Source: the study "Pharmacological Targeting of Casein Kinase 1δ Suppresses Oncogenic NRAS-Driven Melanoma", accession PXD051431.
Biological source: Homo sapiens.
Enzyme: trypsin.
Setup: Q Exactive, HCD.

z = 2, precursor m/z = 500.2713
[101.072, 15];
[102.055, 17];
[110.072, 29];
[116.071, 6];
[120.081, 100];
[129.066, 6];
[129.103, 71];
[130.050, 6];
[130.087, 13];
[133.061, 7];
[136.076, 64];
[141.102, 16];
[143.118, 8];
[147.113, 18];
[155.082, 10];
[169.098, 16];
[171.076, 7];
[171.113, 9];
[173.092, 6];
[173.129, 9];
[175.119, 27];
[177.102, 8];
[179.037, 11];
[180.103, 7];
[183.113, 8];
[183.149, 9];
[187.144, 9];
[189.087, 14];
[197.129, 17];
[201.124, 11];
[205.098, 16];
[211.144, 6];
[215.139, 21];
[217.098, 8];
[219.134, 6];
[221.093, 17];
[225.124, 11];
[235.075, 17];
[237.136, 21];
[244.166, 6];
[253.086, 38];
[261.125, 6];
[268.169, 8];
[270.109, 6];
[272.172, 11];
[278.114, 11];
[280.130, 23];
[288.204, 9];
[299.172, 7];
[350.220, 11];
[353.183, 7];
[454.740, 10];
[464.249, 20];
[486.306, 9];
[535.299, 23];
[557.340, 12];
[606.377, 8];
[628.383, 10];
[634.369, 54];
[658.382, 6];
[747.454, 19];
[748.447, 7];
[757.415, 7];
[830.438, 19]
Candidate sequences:
1. VHIGQVIM(ox)S (very high, 99%)
Molecular formula: C43H74N12O13S; Mass error: +6.1 ppm; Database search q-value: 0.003; Precursor neutral mass: 998.528 Da
Fragment assignments:
* 253.086 = y2+
* 237.136 = b2+
* 350.220 = b3+
* 535.299 = b5+
* 634.369 = b6+
* 747.454 = b7+
* 189.087 = y2-CH4SO+
* 235.075 = y2-H2O+
* 606.377 = a6+
* 299.172 = int. IGQ
* 101.072 = immonium Q
* 110.072 = immonium H